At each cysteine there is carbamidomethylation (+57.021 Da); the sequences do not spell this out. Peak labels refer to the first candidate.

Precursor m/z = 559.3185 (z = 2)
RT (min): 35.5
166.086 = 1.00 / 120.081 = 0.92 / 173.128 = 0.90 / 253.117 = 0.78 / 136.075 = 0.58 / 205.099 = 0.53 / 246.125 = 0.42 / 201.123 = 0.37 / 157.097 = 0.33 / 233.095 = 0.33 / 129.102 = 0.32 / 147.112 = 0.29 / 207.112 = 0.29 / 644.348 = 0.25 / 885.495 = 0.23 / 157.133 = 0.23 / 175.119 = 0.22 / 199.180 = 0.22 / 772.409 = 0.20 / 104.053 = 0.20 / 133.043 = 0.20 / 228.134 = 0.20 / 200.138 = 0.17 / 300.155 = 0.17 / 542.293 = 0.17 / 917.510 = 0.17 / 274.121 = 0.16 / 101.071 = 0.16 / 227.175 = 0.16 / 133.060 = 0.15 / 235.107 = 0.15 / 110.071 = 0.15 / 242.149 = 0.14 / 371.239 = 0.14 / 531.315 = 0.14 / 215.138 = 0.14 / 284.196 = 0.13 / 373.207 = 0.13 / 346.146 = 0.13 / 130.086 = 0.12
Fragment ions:
| m/z | ion |
|---|---|
| 147.112 | y1 |
| 531.315 | y5 |
| 917.510 | y8 |
| 201.123 | b2 |
| 644.348 | b6 |
| 129.102 | y1-H2O |
| 130.086 | y1-NH3 |
| 173.128 | a2 |
| 133.043 | C(cam) immonium |
Candidate sequences:
  TVCLIGVVEK, probability 0.90
Molecular formula: C49H88N12O15S
Precursor mass error: +1.0 ppm
Intensity explained: 24%
Residues whose order the peaks leave open: T1-V2, C3-I5, V7-E9

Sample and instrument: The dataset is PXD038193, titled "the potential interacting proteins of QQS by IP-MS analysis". Biological source: Arabidopsis thaliana. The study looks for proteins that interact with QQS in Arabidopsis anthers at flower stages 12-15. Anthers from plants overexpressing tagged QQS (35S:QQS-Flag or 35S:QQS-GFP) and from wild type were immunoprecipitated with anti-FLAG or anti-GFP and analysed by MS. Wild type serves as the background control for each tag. Digestion enzyme: trypsin. Recorded with HCD fragmentation (instrument: LTQ).